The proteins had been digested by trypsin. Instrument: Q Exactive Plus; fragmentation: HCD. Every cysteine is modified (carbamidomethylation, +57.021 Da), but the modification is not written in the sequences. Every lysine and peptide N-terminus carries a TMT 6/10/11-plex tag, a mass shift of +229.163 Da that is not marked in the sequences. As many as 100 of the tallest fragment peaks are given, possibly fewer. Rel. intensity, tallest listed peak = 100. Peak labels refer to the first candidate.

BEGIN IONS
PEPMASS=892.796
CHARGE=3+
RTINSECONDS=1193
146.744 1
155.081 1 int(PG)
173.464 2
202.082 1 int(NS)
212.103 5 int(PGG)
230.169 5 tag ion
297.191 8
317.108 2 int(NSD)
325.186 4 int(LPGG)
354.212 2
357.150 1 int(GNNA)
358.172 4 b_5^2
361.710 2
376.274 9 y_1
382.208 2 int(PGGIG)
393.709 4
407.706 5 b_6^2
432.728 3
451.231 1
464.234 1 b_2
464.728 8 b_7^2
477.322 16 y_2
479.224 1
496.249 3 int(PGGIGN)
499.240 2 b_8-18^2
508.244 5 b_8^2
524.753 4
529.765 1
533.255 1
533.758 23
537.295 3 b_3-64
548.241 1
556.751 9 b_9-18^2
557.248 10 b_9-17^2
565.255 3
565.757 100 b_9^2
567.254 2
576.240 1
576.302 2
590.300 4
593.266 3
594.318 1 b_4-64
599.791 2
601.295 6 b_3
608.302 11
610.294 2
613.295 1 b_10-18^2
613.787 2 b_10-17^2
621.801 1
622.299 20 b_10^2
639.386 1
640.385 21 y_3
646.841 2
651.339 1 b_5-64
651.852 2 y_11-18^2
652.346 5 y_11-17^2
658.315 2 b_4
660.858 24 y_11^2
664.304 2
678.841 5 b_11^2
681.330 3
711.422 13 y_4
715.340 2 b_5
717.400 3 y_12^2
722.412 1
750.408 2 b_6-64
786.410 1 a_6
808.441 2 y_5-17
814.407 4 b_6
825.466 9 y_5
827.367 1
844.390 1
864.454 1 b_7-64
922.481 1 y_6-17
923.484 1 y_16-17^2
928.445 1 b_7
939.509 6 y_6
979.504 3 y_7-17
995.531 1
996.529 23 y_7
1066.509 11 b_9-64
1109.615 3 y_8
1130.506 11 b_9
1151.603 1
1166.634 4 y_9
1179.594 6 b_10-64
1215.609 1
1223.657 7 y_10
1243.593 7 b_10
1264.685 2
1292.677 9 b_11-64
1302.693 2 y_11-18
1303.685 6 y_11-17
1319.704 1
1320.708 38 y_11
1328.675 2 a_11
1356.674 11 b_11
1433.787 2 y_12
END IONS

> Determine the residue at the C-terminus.
Lysine [K].

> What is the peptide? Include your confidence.
1) M[Oxidation]SHGGVNSDILPGGIGNNAYTK (99%)

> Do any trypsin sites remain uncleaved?
No missed cleavages.

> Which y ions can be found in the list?
y1, y2, y3, y4, y5, y6, y7, y8, y9, y10, y11 and y12.